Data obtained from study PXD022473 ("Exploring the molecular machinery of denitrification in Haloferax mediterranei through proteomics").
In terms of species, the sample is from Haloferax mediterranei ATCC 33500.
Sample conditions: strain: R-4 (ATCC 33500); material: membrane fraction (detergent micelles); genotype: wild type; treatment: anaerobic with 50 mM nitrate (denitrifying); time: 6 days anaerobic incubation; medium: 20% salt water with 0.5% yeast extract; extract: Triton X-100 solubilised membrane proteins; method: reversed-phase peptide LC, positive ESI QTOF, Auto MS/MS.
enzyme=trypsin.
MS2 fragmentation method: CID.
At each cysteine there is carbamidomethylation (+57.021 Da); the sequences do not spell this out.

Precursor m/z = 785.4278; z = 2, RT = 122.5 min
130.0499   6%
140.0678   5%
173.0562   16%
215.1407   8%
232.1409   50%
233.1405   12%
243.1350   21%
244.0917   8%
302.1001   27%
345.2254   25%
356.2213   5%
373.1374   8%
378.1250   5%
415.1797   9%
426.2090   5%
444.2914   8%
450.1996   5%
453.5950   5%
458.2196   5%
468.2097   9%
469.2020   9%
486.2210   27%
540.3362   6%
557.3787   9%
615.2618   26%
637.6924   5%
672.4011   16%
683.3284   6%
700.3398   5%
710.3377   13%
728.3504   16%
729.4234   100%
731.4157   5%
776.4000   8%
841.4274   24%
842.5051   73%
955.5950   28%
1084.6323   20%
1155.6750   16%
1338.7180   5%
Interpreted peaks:
232.14: y2
345.23: y3
444.29: y4
557.38: y5
672.40: y6
729.42: y7
842.51: y8
955.60: y9
1084.63: y10
1155.68: y11
173.06: b2
302.10: b3
415.18: b4
486.22: b5
615.26: b6
728.35: b7
841.43: b8
1338.72: b13
468.21: b5-H2O
710.34: b7-H2O
215.14: internal EL-CO
243.14: internal EL
356.22: internal ELL
Peptide candidates:
1) GDELAELLGDLVIGR - very strong, 99%
PTMs: none | Formula: C68H116N18O24 | Monoisotopic mass: 1568.8410 Da | Bonds covered: 12 of 14 | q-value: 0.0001 | Protein match: NADH dehydrogenase, subunit CD (Ubiquinone) (nuoCD, I3R386) | Protein positions: 21-35 | Species: Haloferax mediterranei | Precursor neutral mass: 1568.841 Da | Stretches of unproven order: G1-D2, G14-R15